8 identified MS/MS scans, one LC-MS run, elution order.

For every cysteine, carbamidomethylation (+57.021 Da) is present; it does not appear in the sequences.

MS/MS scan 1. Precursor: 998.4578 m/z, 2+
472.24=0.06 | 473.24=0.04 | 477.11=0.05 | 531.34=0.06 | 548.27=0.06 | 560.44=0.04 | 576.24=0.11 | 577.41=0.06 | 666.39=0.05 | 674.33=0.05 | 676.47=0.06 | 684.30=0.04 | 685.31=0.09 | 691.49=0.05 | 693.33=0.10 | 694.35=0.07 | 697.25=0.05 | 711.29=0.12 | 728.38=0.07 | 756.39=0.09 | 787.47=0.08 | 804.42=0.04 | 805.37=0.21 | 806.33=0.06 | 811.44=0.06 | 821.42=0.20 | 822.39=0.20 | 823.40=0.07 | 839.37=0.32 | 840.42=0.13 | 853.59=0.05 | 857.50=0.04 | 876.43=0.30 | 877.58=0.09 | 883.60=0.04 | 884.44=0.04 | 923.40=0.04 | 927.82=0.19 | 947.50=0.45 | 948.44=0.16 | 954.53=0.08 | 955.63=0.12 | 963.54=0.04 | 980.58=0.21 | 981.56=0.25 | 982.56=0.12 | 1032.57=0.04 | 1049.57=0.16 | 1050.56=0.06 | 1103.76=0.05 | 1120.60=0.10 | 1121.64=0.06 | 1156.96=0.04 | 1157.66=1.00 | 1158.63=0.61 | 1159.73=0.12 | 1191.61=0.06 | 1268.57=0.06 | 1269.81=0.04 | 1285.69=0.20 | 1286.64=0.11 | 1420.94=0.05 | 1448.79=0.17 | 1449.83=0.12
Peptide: AAGYGQYQPIAANDSAENR
Assignment confidence: 0.99
Next best: none
Error: -3.6 ppm; Explained intensity: 70%; Termini: one end was not made by the enzyme
Assignments:
y(4)-NH3	472.24
b(6)-NH3	531.34
b(6)	548.27
y(5)	576.24
y(6)-NH3	674.33
y(6)	691.49
b(7)-H2O	693.33
b(7)	711.29
y(7)-H2O	787.47
y(7)	805.37
y(7)+i	806.33
a(8)	811.44
b(8)-H2O	821.42
b(8)	839.37
b(8)+i	840.42
y(8)	876.43
y(8)+i	877.58
y(17)^2	927.82
y(9)	947.50
y(9)+i	948.44
b(10)-NH3	1032.57
b(10)	1049.57
b(10)+i	1050.56
b(11)	1120.60
b(11)+i	1121.64
y(11)	1157.66
y(11)+i	1158.63
b(12)	1191.61
y(12)-NH3	1268.57
y(12)	1285.69
y(12)+i	1286.64
y(13)	1448.79
y(13)+i	1449.83

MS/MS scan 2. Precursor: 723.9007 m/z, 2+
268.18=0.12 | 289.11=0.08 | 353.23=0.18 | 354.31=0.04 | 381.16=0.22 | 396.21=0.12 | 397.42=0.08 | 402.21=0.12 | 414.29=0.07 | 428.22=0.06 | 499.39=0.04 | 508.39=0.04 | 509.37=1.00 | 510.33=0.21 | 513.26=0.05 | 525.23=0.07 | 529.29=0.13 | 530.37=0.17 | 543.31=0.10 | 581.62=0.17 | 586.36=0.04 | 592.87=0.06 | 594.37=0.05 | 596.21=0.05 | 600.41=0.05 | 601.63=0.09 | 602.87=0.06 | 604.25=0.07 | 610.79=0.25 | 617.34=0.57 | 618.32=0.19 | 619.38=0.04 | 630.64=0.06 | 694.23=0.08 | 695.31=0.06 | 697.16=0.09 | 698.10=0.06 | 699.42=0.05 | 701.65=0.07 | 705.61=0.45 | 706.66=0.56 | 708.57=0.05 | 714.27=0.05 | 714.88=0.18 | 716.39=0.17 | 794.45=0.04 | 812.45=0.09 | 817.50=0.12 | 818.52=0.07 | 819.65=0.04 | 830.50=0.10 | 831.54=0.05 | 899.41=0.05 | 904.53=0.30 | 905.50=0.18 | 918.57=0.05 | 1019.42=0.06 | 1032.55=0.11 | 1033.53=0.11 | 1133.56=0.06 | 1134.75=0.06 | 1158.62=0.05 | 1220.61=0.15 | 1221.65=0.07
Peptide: LLSTQSTVSQLNR
Assignment confidence: 0.99
Next best: none
Error: +2.1 ppm; Explained intensity: 42%; Termini: one end was not made by the enzyme
Assignments:
y(2)	289.11
y(3)	402.21
y(4)-NH3	513.26
b(5)-H2O	525.23
y(4)	530.37
b(5)	543.31
y(5)-NH3	600.41
y(11)^2	610.79
y(5)	617.34
y(5)+i	618.32
y(6)-NH3	699.42
b(7)-NH3	714.27
p-H2O^2	714.88
y(6)	716.39
b(8)-H2O	812.45
y(7)	817.50
y(7)+i	818.52
b(8)	830.50
b(8)+i	831.54
b(9)-H2O	899.41
y(8)	904.53
y(8)+i	905.50
y(9)	1032.55
y(10)	1133.56
b(11)	1158.62
y(11)	1220.61
y(11)+i	1221.65

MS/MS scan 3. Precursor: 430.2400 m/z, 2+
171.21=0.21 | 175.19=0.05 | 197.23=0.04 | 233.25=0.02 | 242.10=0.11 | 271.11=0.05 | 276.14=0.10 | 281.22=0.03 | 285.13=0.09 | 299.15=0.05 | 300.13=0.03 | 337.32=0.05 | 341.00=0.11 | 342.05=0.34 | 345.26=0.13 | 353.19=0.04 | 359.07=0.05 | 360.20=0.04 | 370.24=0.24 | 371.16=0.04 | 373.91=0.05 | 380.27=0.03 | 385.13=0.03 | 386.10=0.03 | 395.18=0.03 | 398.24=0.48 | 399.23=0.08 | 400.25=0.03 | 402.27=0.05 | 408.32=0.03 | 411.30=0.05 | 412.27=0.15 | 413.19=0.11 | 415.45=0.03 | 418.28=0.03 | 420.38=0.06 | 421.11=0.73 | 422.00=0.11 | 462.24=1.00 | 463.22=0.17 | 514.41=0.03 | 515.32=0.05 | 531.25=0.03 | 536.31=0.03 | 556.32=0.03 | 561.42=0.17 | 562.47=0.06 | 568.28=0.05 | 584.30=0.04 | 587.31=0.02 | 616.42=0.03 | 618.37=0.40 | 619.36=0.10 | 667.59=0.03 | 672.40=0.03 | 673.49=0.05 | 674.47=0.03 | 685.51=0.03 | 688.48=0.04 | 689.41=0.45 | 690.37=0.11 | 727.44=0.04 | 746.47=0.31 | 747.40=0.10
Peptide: LGAGVWTR
Assignment confidence: 0.99
Next best: none
Error: -6.7 ppm; Explained intensity: 71%; Termini: one end was not made by the enzyme
Assignments:
b(2)	171.21
y(1)	175.19
b(3)	242.10
y(2)	276.14
b(4)	299.15
y(6)^2	345.26
a(5)	370.24
b(5)-H2O	380.27
b(5)	398.24
b(5)+i	399.23
p-H2O^2	421.11
y(3)	462.24
y(3)+i	463.22
a(6)	556.32
y(4)	561.42
y(4)+i	562.47
b(6)	584.30
y(5)	618.37
y(5)+i	619.36
y(6)-NH3	672.40
b(7)	685.51
y(6)	689.41
y(6)+i	690.37
y(7)	746.47
y(7)+i	747.40

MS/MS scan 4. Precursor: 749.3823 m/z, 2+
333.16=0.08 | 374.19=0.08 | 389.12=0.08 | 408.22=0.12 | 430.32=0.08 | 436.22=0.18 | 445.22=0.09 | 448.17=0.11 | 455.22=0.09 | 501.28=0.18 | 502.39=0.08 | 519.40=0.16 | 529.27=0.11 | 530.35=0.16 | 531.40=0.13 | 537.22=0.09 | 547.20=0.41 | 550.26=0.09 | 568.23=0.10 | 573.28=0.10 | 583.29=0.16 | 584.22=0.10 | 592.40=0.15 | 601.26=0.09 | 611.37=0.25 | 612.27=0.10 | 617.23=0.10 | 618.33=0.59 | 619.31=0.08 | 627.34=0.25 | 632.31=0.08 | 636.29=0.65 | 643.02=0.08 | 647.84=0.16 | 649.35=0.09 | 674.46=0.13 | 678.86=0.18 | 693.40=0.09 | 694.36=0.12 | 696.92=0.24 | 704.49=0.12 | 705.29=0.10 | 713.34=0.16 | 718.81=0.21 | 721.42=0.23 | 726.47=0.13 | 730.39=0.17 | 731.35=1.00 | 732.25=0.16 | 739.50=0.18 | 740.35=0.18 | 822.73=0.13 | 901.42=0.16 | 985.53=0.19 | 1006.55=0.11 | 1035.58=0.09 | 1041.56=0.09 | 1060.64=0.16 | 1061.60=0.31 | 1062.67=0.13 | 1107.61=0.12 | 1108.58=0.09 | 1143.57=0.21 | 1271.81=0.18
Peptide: ILQGTYETFAAAGR
Assignment confidence: 0.99
Next best: none
Error: -8.2 ppm; Explained intensity: 20%; Termini: one end was not made by the enzyme
Assignments:
y(4)	374.19
y(5)	445.22
y(6)	592.40
y(12)^2	636.29
y(7)	693.40
p-H2O^2	740.35
y(9)	985.53
b(9)-H2O	1035.58
b(10)-NH3	1107.61
b(10)-NH3+i	1108.58
y(11)	1143.57
y(12)	1271.81

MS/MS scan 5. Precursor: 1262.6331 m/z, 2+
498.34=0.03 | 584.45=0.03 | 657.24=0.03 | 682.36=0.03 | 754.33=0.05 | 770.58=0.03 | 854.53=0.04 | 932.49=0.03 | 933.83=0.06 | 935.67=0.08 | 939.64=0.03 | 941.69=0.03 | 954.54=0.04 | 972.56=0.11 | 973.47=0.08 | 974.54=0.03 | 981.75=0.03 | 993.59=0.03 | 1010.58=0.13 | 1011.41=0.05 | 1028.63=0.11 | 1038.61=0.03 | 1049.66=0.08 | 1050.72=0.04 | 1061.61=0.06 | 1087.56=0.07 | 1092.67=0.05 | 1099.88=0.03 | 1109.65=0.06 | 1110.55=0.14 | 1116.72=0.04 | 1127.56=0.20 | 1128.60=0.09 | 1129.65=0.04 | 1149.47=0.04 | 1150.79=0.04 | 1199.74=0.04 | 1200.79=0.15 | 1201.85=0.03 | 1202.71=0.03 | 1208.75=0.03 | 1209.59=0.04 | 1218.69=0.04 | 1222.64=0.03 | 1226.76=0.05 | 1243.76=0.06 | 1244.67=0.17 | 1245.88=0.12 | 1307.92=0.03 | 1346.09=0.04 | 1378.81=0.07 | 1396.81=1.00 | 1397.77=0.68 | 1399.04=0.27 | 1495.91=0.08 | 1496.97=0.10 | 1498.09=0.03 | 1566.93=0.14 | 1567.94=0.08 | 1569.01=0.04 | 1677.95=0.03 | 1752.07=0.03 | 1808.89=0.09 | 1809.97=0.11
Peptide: ESWLAQGGQAVPVLDCTQVVHTK at M+1
Assignment confidence: 0.90
Next best: none
Explained intensity: 64%
Assignments:
b(4)-H2O	498.34
b(7)-H2O	754.33
b(9)-H2O	939.64
y(8)-H2O	954.54
y(8)	972.56
y(8)+i	973.47
b(10)-H2O	1010.58
b(10)-H2O+i	1011.41
b(10)	1028.63
y(9)	1087.56
b(11)-H2O	1109.65
b(11)-NH3	1110.55
b(11)	1127.56
b(11)+i	1128.60
y(10)	1200.79
y(10)+i	1201.85
y(12)-H2O	1378.81
y(12)	1396.81
y(12)+i	1397.77
y(13)	1495.91
y(14)	1566.93
y(14)+i	1567.94
y(15)-NH3	1677.95
y(16)	1752.07
y(17)	1808.89
y(17)+i	1809.97

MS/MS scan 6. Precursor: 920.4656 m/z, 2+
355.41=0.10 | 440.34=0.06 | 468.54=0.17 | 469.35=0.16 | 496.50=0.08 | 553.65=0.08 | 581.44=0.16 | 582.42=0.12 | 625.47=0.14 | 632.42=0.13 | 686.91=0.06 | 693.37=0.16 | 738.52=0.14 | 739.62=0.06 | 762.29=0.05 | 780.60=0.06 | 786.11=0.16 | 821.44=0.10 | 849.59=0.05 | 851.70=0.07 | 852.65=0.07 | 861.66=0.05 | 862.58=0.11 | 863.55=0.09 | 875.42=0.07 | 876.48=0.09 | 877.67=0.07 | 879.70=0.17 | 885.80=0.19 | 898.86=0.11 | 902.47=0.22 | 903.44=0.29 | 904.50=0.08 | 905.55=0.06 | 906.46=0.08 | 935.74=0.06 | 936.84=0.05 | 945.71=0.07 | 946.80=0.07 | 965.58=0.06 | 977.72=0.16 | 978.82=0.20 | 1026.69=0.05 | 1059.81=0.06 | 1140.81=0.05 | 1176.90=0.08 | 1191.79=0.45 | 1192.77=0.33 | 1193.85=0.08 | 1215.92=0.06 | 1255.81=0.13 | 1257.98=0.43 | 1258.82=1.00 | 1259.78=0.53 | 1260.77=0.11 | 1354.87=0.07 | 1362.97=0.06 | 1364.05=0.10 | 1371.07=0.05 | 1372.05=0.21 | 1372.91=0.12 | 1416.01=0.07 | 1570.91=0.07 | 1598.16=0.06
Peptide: FGLCGNPENLIEALHR
Assignment confidence: 0.90
Next best: none
Error: +3.7 ppm; Explained intensity: 20%; Termini: one end was not made by the enzyme
Assignments:
y(4)	496.50
y(5)	625.47
b(6)-NH3	632.42
y(6)	738.52
y(6)+i	739.62
y(13)^2	762.29
y(7)	851.70
b(8)	875.42
y(8)	965.58
y(10)	1191.79
y(10)+i	1192.77
b(11)	1215.92
y(12)	1362.97

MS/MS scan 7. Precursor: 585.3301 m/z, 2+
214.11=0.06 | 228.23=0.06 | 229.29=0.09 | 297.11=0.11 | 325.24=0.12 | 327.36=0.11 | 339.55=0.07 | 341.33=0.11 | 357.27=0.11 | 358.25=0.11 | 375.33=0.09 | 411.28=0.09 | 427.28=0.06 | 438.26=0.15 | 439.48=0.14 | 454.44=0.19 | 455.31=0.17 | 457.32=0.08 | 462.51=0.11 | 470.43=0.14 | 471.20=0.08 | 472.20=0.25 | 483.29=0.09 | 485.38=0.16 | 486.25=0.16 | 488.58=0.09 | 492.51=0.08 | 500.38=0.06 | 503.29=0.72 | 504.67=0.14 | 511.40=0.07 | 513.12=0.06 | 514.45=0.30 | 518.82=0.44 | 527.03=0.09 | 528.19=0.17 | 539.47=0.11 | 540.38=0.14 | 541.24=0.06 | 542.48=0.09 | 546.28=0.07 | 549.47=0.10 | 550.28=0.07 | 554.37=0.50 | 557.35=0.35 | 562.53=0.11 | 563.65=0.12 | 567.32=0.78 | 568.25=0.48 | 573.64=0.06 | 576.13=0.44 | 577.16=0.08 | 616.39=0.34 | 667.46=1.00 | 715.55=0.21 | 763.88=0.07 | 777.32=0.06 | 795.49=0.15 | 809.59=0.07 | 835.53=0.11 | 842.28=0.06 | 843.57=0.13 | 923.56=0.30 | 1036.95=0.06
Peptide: NIVQVIQQLD
Assignment confidence: 0.99
Next best: none
Error: +0.4 ppm; Explained intensity: 41%; Termini: one end was not made by the enzyme
Assignments:
b(2)	228.23
b(3)	327.36
y(3)	375.33
a(4)	427.28
b(4)-NH3	438.26
b(4)	455.31
y(4)-NH3	486.25
y(4)	503.29
b(5)	554.37
p-H2O^2	576.13
y(5)	616.39
b(6)	667.46
y(6)	715.55
b(7)	795.49
y(7)	843.57
b(8)	923.56

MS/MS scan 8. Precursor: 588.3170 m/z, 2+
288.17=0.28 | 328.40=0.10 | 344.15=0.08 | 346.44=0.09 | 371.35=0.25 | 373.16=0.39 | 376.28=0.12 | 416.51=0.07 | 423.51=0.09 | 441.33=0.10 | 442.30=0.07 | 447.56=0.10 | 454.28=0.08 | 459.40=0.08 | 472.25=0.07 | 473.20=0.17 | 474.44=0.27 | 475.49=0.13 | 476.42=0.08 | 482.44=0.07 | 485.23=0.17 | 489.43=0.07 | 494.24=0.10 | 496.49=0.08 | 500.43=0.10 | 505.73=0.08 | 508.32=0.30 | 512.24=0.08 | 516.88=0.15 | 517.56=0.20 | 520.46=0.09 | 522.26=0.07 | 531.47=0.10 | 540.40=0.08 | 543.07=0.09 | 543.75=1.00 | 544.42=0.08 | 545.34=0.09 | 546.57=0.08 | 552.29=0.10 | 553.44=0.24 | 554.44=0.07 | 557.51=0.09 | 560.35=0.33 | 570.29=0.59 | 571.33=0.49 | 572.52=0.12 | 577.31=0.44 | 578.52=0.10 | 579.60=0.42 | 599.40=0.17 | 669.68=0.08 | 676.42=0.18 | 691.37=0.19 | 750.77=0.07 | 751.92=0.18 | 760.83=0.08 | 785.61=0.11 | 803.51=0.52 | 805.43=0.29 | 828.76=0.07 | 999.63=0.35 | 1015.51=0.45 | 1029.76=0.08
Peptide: EGISLVGFPVSA
Assignment confidence: 0.85
Next best: another sequence or form [0.15]
Error: -3.4 ppm; Explained intensity: 24%; Termini: one end was not made by the enzyme
Assignments:
y(4)	373.16
a(5)	472.25
b(5)-H2O	482.44
b(5)	500.43
y(5)	520.46
y(6)	577.31
p-H2O^2	579.60
b(6)	599.40
y(7)	676.42
b(8)	803.51
b(10)	999.63

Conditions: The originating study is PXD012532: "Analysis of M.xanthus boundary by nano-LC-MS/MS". Sample organism: Myxococcus xanthus DK 1622. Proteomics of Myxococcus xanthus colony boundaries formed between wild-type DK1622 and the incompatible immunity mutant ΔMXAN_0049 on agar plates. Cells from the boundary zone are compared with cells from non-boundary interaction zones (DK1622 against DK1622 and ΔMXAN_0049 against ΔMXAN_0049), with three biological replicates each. The proteins had been digested by trypsin. Data were collected with CID fragmentation on LTQ Orbitrap Velos. Fragment m/z values are accurate only to about 0.5.